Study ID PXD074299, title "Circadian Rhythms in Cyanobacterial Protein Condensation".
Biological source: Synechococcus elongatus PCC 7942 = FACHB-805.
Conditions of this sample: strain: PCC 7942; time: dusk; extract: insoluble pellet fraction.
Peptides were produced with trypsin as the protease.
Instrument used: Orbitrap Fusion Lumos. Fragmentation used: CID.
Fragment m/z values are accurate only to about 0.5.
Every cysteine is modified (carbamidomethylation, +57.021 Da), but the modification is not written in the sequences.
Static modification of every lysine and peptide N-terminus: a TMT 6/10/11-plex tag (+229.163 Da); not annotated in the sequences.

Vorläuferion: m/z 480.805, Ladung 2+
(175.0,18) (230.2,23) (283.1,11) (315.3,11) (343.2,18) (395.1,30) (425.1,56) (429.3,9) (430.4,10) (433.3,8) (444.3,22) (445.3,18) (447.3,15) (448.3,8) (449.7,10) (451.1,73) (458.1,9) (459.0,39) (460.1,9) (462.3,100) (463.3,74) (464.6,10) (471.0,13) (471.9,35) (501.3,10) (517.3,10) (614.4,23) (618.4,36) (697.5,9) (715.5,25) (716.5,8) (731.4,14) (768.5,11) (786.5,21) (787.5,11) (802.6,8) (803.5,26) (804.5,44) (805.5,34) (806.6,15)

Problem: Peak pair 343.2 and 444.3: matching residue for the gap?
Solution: The spacing comes out at 101.1. That corresponds to threonine (T), residue mass 101.0.

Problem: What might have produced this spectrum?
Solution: ITGLTAR
Confidence: confident, 99%

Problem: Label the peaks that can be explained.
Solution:
175.0,y1
517.3,y5
618.4,y6
343.2,b1
444.3,b2
501.3,b3
614.4,b4
715.5,b5
786.5,b6
697.5,b5-H2O
768.5,b6-H2O
315.3,a1
471.9,prec-H2O++
716.5,b5 iso1
787.5,b6 iso1